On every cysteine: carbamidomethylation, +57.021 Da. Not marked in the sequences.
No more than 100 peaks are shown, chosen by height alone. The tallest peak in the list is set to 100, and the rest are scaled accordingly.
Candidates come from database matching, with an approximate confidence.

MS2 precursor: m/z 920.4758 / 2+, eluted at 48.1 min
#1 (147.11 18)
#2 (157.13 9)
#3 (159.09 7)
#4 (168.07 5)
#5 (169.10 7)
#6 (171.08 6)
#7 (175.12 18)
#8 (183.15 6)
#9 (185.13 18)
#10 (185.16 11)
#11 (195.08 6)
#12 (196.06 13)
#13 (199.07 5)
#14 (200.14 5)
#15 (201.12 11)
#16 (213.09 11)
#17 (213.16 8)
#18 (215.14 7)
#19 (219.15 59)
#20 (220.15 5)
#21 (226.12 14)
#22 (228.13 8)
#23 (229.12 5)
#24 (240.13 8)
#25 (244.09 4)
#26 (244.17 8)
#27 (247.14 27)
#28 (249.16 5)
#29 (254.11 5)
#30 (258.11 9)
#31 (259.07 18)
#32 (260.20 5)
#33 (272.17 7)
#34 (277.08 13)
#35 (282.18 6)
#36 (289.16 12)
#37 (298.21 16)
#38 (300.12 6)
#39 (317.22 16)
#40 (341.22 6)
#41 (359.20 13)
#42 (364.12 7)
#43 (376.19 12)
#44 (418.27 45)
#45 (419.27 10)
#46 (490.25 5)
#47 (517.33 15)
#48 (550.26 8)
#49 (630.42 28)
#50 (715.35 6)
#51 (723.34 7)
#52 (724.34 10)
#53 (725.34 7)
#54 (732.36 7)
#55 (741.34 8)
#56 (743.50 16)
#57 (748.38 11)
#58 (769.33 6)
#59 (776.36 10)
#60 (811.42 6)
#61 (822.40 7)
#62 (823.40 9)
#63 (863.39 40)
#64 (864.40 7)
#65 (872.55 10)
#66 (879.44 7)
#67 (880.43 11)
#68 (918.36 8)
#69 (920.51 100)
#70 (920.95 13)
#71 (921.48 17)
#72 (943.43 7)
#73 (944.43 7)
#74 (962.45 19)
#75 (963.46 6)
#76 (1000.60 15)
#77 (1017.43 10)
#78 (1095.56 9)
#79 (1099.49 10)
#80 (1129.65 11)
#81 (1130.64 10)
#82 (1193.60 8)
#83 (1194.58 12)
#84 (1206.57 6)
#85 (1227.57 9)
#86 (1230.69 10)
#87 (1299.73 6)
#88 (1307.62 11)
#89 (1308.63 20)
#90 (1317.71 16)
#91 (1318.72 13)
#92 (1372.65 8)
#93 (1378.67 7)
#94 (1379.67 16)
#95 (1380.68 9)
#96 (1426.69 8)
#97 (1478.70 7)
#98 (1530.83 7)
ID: FVEM[Oxidation]STEQEILVTGIK - 99%
Calculated monoisotopic mass: 1838.9336 Da | Intensity explained: 30% | Backbone bonds with an ion: 14 of 15 | Cleavage: one end was not made by the enzyme | Order not fixed by the main ion series: F1-V2
Fragment matches:
ion	m/z
y1	147.11
a2	219.15
a2 iso1	220.15
b2	247.14
y2	260.20
y3	317.22
int(EM[Oxidation]S)	364.12
b3	376.19
y4	418.27
y4 iso1	419.27
y5	517.33
y6	630.42
y7	743.50
y8	872.55
y9	1000.60
y10	1129.65
y10 iso1	1130.64
y11	1230.69
y12-H2O	1299.73
y12	1317.71
y12 iso1	1318.72

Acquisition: Sample details: organism: Meandrina meandrites; material: coral nubbin (tissue with skeleton). The proteins were cleaved with trypsin. Measured on Orbitrap Fusion Lumos.